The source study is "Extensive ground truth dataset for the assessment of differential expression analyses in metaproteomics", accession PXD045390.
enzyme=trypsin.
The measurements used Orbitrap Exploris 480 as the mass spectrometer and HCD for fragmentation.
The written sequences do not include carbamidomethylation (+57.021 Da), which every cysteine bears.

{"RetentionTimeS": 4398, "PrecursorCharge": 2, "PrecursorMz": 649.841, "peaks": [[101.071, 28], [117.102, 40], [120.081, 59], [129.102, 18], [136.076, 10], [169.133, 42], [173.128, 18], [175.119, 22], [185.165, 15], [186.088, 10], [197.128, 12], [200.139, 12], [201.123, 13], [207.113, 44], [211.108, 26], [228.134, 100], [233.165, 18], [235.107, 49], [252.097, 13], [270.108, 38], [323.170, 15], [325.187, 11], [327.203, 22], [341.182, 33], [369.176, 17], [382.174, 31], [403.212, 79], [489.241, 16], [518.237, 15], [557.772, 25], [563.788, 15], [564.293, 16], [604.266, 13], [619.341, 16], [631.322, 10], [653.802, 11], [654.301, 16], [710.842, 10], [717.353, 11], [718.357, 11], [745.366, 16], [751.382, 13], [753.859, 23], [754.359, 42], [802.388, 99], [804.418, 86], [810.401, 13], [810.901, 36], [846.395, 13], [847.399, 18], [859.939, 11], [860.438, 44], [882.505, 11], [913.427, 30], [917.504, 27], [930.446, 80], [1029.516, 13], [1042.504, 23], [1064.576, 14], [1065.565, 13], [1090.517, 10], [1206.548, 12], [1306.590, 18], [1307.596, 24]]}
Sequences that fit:
1. SFFIGQAAGTTAK (90%)
Modified residues: none; Calculated monoisotopic mass: 1297.6667 Da; Intensity explained: 29%; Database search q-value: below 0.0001; Residues whose order the peaks leave open: S1-F2, G5-Q6, A8-K13
Peaks accounted for:
* 804.418 = y9
* 403.212 = y4-NH3
* 120.081 = imm(F)
* 235.107 = b2
* 207.113 = a2
* 382.174 = b3
* 101.071 = imm(Q)
* 917.504 = y10
* 129.102 = y1-H2O
* 619.341 = y7
* 1064.576 = y11
* 201.123 = y2-NH3
* 751.382 = b7
* 200.139 = y2-H2O
Apparently also in the isolation window: DGPVQGNLDPMR, 2+, precursor 649.81. Ions: y1 175.119, b3 270.108, b4 369.176, y4 518.237, y5 631.322, y6 745.366, y7 802.388, y8 930.446, y9 1029.516